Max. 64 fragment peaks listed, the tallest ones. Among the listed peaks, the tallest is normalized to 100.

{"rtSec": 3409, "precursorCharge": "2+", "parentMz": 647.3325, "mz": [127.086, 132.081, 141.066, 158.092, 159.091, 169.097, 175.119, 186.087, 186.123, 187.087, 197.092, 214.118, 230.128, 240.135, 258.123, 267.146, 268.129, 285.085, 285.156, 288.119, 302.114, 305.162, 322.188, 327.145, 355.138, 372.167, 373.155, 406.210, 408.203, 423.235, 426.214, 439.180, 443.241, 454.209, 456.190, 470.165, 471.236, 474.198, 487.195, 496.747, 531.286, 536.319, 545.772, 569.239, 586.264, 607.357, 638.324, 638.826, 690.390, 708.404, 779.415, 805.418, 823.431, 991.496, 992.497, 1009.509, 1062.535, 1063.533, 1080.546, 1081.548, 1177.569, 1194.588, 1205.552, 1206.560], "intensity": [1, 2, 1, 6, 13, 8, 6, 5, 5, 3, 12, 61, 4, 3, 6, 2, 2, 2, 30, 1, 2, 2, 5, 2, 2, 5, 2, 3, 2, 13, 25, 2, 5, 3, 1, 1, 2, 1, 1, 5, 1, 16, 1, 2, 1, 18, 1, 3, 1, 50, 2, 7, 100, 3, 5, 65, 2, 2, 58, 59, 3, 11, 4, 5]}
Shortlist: {"VNAWDTALTFR": "very high"}
Chemical formula: C59H88N16O17; Calculated monoisotopic mass: 1292.6513 Da; Mass error: -0.7 ppm; Intensity explained: 89%; Cleavages seen: 10 of 10
Peak annotations: y1-NH3 = 158.092; W immonium = 159.091; y1 = 175.119; int(NA) = 186.087; a2 = 186.123; b2-NH3 = 197.092; b2 = 214.118; int(AW-CO) = 230.128; int(AW) = 258.123; b3-H2O = 267.146; b3-NH3 = 268.129; b3 = 285.156; int(DTA) = 288.119; int(WD) = 302.114; y2-NH3 = 305.162; y2 = 322.188; int(NAW) = 372.167; y3-NH3 = 406.210; y3 = 423.235; a4 = 443.241; b4-NH3 = 454.209; b4 = 471.236; int(AWDT) = 474.198; int(NAWD) = 487.195; y8-NH3++ = 496.747; y4 = 536.319; b5-NH3 = 569.239; b5 = 586.264; y5 = 607.357; prec-H2O++ = 638.324; prec-NH3++ = 638.826; y6-H2O = 690.390; y6 = 708.404; y7-H2O = 805.418; y7 = 823.431; y8-H2O = 991.496; y8 = 1009.509; y9-H2O = 1062.535; y9-H2O 13C = 1063.533; y9 = 1080.546; y9 13C = 1081.548; y10-NH3 = 1177.569; y10 = 1194.588

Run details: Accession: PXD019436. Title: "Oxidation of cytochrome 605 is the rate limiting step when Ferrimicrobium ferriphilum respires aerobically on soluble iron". Source species: Ferrimicrobium acidiphilum DSM 19497. Sample conditions: strain: DSM 19497; material: cells. The protease used was trypsin. Fragmentation by HCD; spectra measured on Orbitrap Fusion.